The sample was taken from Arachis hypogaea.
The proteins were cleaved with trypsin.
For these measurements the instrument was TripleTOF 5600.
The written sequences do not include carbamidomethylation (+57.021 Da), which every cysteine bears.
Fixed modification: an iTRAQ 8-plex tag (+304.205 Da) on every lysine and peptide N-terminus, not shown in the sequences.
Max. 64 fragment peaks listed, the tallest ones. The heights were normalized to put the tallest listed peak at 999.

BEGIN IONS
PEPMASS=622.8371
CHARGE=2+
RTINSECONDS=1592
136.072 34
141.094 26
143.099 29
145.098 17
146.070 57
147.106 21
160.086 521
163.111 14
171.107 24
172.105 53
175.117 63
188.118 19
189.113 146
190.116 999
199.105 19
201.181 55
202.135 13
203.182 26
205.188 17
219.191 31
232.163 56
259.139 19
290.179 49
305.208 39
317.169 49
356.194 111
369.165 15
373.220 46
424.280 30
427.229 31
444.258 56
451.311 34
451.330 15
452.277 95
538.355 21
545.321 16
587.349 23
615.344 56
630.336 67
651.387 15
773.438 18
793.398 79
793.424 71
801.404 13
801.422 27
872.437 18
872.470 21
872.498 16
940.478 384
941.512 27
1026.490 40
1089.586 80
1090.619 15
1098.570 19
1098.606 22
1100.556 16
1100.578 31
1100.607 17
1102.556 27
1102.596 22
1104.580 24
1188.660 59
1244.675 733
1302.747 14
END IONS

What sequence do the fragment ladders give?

Precursor m/z = 622.8371, charge = 2+, neutral mass = 1243.660 Da.

y series, reading in from the C-terminus, initial value water plus a proton (19.018):
y1 175.117: +156.099 = R
y3 373.220: +198.103 = a gap (could be P + T, in either order)
y4 444.258: +71.038 = A
y5 630.336: +186.078 = W
y6 793.398: +163.062 = Y
What remains between the final y ion and the whole peptide (MH+)? 451.27 = F with the terminal +304.21

We read the b series from the N-terminus, starting from a proton (1.007):
b1 452.277: +451.270 = F with the terminal +304.21
b2 615.344: +163.067 = Y
b3 801.422: +186.078 = W
b4 872.470: +71.048 = A
MH+ - H2O - last b ion: 354.19 = an unresolved gap

Combined: FYWA[gap 198.103]R. These steps give only the mass of each gap.

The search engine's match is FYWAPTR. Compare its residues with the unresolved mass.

198.103 = PT (calculated 198.100)
Whole peptide: calculated 1243.666 Da, measured 1243.660.

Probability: 0.99
Fragment ions:
1244.68,prec
356.19,y3-NH3
452.28,b1
793.40,y6
630.34,y5
175.12,y1
444.26,y4
615.34,b2
373.22,y3
427.23,y4-NH3
424.28,a1
801.42,b3
587.35,a2
872.47,b4
259.14,y2-NH3
773.44,a3